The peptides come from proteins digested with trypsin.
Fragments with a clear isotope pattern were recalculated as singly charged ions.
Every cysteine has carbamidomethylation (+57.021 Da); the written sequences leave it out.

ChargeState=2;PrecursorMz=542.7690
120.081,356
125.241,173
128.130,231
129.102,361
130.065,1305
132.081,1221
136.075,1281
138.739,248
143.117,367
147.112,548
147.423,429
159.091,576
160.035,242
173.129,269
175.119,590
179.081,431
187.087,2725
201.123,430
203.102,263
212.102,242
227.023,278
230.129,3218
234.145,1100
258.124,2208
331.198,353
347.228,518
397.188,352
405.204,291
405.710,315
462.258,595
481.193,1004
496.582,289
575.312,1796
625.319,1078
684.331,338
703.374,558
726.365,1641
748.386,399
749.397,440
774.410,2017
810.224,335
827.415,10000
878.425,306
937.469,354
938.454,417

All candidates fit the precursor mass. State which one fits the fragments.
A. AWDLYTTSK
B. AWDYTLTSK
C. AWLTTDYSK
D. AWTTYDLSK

Option D, AWTTYDLSK.

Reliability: 0.99
Identified fragments:
* 827.415 = y7
* 230.129 = a2
* 258.124 = b2
* 726.365 = y6
* 136.075 = imm(Y)
* 234.145 = y2
* 625.319 = y5
* 481.193 = internal TTYD
* 462.258 = y4
* 159.091 = imm(W)
* 147.112 = y1
* 347.228 = y3
* 201.123 = internal LS
* 129.102 = y1-H2O
* 405.204 = y7-H2O++
* 173.129 = internal LS-CO
* 203.102 = internal TT